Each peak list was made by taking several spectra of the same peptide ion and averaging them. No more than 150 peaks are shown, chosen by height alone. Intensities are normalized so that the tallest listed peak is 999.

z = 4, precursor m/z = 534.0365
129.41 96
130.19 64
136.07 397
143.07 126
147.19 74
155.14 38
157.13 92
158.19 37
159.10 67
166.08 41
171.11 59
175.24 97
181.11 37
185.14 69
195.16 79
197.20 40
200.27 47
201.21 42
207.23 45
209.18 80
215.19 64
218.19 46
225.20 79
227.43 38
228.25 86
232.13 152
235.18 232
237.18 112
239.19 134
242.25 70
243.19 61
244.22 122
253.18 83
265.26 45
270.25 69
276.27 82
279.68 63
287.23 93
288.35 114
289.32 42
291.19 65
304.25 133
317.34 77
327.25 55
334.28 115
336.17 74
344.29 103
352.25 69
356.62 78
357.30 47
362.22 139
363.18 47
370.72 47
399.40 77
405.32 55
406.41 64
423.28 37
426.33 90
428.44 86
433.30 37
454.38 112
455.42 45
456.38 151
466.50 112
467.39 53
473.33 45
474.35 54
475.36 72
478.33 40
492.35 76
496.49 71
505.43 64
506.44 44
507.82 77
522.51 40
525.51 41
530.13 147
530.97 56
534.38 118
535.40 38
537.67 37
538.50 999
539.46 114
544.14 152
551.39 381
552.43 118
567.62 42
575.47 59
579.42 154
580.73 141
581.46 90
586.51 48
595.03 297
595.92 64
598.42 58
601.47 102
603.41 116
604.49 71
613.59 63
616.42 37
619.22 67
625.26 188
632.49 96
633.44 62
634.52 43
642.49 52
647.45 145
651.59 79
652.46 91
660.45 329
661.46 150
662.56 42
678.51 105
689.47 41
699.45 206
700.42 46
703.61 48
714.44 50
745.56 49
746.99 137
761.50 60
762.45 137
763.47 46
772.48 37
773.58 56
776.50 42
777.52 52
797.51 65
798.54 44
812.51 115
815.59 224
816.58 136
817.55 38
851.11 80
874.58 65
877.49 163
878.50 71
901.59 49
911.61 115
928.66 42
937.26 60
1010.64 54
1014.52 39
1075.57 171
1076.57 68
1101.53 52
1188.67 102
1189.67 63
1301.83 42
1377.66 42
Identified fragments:
- 136.07: immonium Y
- 147.19: y1+
- 218.19: y2+
- 242.25: b2+
- 276.27: y5++
- 317.34: y3+
- 362.22: b3-NH3+
- 363.18: b3-NH3+ 13C
- 454.38: y4+
- 455.42: y4+ 13C
- 492.35: b4+
- 551.39: y5+
- 552.43: y5+ 13C
- 603.41: b10++ or b5-NH3+
- 652.46: y6+
- 660.45: y11++
- 815.59: y7+
- 816.58: y7+ 13C
- 928.66: y8+
Match: QIHLQHGYDLLYTPHVAK (99%)
Elemental formula: C99H149N27O26 | Calculated monoisotopic mass: 2132.1167 Da | Cleavages seen: 11 of 17 | Residues whose order the peaks leave open: Q1-I2, H3-L4, Q5-G7, Y8-L10

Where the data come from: Species of origin: Zea mays. Fragmentation was done with HCD. Fragment tolerance: 0.5 m/z.